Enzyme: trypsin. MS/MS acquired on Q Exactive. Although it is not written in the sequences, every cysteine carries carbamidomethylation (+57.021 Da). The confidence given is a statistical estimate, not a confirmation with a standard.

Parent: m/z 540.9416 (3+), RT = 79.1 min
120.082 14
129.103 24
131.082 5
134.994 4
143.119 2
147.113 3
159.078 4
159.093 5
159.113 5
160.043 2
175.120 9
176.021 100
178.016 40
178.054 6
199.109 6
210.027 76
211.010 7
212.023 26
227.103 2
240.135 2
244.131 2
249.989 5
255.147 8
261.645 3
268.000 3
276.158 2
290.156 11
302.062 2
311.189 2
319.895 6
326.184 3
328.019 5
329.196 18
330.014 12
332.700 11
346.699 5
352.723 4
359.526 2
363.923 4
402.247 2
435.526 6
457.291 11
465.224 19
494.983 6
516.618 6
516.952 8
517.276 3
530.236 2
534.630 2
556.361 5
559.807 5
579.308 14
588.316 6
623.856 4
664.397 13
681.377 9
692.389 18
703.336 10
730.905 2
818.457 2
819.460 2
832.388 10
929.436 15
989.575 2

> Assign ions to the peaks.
{"y1": 175.120, "y3": 402.247, "y4": 517.276, "y5": 588.316, "y6": 703.336, "y7": 832.388, "y8": 929.436, "y8(2+)": 465.224, "b4(2+)": 261.645, "b5": 579.308, "b5(2+)": 290.156, "b6": 692.389, "b6(2+)": 346.699, "b2-NH3(2+)": 120.082, "a6": 664.397}

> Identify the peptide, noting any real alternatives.
VREHGLPEDADNLR [99%]

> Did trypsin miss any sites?
The enzyme failed to cut after R2, giving a count of 1.

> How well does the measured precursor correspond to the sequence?
Referenced to the computed m/z of 540.9411, the error is +0.9 ppm.

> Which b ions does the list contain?
b4, b5 and b6.

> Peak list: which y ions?
y1, y3, y4, y5, y6, y7 and y8.